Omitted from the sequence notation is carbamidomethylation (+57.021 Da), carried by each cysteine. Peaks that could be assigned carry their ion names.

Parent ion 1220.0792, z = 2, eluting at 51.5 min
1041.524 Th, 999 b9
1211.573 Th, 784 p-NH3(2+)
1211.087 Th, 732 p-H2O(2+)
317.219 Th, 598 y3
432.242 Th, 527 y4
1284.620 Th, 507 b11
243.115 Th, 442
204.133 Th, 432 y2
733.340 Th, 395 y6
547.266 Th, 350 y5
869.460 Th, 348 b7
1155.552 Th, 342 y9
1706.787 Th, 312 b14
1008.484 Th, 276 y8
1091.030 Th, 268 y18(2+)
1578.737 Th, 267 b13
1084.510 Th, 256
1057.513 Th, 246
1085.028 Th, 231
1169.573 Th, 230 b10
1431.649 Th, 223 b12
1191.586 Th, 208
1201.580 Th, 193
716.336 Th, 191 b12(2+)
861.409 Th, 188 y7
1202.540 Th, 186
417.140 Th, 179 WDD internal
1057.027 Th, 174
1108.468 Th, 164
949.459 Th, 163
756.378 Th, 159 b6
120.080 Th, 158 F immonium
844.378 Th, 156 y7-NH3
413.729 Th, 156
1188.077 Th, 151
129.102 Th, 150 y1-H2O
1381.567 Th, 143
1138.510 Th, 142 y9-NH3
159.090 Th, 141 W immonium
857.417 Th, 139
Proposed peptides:
  EEVREILGDQDFFQWDDLGK | 99%
Modified residues: none; Formula: C109H159N27O37; Monoisotopic mass: 2438.1390 Da; Precursor mass error: +2.0 ppm; Intensity explained: 76%; Neutral mass: 2438.144 Da; Order taken from the database: V3-I6, G8-D9, G19-K20

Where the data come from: Sample details: run type: standard. Ion dissociation was performed by HCD. The peptides are synthetic standards.